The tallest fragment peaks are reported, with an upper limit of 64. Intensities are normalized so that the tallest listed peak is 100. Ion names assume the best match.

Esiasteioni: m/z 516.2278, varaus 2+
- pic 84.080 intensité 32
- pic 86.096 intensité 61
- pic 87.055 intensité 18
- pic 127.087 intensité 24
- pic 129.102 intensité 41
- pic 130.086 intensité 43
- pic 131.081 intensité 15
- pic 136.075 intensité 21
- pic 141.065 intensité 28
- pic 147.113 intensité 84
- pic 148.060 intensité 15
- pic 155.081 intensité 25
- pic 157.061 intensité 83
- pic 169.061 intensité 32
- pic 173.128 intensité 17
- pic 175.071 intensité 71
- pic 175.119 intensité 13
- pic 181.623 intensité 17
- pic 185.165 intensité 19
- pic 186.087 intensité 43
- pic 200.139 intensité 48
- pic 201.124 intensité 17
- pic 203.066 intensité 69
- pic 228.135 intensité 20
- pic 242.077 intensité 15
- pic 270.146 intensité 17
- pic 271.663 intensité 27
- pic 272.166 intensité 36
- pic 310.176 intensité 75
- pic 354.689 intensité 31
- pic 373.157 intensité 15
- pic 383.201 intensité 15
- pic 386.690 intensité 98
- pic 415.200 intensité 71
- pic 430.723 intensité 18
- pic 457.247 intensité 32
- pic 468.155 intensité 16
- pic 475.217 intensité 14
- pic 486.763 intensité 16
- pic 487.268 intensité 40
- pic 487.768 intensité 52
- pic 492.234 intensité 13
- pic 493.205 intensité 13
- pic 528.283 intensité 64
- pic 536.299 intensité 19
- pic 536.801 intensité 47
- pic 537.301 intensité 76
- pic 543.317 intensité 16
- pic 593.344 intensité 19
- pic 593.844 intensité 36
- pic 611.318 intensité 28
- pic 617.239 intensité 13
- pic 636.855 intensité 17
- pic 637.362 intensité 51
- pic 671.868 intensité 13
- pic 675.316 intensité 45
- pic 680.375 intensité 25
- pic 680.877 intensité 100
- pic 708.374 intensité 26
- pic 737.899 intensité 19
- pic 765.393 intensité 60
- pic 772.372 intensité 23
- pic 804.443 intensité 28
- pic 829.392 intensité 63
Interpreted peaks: 147.113 = y1, 310.176 = y2, 457.247 = y3, 528.283 = y4, 675.316 = y5, 772.372 = y6, 386.690 = y6²⁺, 829.392 = y7, 415.200 = y7²⁺, 203.066 = b2, 129.102 = y1-H2O, 130.086 = y1-NH3, 611.318 = y5-CH4SO, 708.374 = y6-CH4SO, 354.689 = y6-CH4SO²⁺, 765.393 = y7-CH4SO, 383.201 = y7-CH4SO²⁺, 242.077 = b3-H2O, 175.071 = a2, 373.157 = int GPM(ox)A, 84.080 = imm. K-NH3, 136.075 = imm. Y
Best match: SDGPM(ox)AFYK (firm, 99%)
Modifications: oxidation on M5 | Elemental formula: C46H66N10O15S | Calculated mass: 1030.4430 Da | Cleavages seen: 7 of 8 | Organism: Arabidopsis thaliana | Observed mass: 1030.441 Da

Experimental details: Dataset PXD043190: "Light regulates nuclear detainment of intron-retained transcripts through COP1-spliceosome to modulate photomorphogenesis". The sample material stems from Arabidopsis thaliana. Sample conditions: genotype: DCS3 overexpression (HA tag); treatment: immunoprecipitation bait DCS3 (HA tag). Peptides were generated by digestion with trypsin. Spectra from Orbitrap Fusion, fragmentation method HCD.